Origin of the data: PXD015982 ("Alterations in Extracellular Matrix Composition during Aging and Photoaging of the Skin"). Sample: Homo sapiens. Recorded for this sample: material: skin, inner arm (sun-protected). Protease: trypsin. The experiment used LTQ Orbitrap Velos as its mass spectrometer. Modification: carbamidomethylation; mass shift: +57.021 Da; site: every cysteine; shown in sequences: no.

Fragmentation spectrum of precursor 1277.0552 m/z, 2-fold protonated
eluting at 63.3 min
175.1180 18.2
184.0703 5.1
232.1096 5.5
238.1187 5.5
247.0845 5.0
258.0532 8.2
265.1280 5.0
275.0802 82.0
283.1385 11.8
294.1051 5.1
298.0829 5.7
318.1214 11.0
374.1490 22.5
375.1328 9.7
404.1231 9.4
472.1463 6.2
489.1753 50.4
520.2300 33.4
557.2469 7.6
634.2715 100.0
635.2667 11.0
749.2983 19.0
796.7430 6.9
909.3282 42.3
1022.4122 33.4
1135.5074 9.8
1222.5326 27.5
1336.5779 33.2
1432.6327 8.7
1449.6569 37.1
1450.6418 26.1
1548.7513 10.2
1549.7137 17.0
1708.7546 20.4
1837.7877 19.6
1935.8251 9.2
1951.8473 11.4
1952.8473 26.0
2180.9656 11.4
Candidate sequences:
1) NCVDINECVLNSLLCDNGQCR (confidence 99%)
Elemental formula: C99H165N33O38S4; Mass error: +3.2 ppm; Share of listed intensity explained: 82%; Cleavages seen: 16 of 20; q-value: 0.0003; Protein: Fibrillin-1 (FBN1, P35555); Measured neutral mass: 2552.096 Da; Order not fixed by the main ion series: N1-C2, C8-V9, G18-C20
Peak identities:
y1: 175.1180
a2: 247.0845
b2-NH3: 258.0532
b2: 275.0802
y2-NH3: 318.1214
b3: 374.1490
internal-CVD: 375.1328
internal-NEC: 404.1231
b4-NH3: 472.1463
b4: 489.1753
y4: 520.2300
y5: 634.2715
y6: 749.2983
y7: 909.3282
y8: 1022.4122
y9: 1135.5074
y10: 1222.5326
y11: 1336.5779
y12-NH3: 1432.6327
y12: 1449.6569
y14: 1708.7546
y15: 1837.7877
y16: 1951.8473
y16 isotope: 1952.8473